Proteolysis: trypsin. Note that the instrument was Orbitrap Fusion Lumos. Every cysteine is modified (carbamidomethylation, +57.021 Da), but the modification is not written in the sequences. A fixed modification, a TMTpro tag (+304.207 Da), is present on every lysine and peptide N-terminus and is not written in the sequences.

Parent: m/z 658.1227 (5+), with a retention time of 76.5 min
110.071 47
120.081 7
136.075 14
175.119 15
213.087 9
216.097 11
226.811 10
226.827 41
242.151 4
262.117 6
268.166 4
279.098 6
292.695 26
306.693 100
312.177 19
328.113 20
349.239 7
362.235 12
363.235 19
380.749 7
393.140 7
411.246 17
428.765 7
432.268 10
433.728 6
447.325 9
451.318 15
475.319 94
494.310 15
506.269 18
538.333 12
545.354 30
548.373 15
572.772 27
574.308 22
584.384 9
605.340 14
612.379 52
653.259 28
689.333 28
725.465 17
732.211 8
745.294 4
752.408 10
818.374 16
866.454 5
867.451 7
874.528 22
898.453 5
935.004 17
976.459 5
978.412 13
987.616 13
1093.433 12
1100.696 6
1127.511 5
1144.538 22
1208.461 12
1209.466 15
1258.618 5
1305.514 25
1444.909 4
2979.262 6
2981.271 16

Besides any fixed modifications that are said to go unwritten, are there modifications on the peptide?
No reportable modification.

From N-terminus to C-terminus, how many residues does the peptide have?
25 residues long.

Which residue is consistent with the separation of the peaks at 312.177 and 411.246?
The residue matching the gap of 99.069 is valine (V), residue mass 99.068.

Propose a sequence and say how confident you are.
GLHIPAVTHVFNYDLPDDCEDYVHR
Reliability: secure, 99%
Runners-up: none

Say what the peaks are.
m/z 306.693: b3(2+)
m/z 475.319: b2
m/z 612.379: b3
m/z 110.071: Imm-H
m/z 689.333: y5
m/z 653.259: y10(2+)
m/z 1305.514: y10
m/z 574.308: y4
m/z 328.113: PDD internal
m/z 312.177: y2
m/z 363.235: b4(2+)
m/z 506.269: PAVTH internal
m/z 725.465: b4
m/z 411.246: y3
m/z 935.004: b14(2+)
m/z 818.374: y6
m/z 1209.466: y9 M+1
m/z 175.119: y1
m/z 136.075: Imm-Y
m/z 605.340: PAVTHV internal
m/z 978.412: y7
m/z 362.235: b1
m/z 1093.433: y8
m/z 1208.461: y9
m/z 538.333: b8-H2O(2+)
m/z 447.325: a2
m/z 584.384: a3
m/z 213.087: PD internal
m/z 732.211: PDDCED internal
m/z 393.140: NYD internal
m/z 120.081: Imm-F
m/z 279.098: YD internal
m/z 262.117: FN internal
m/z 268.166: PAV internal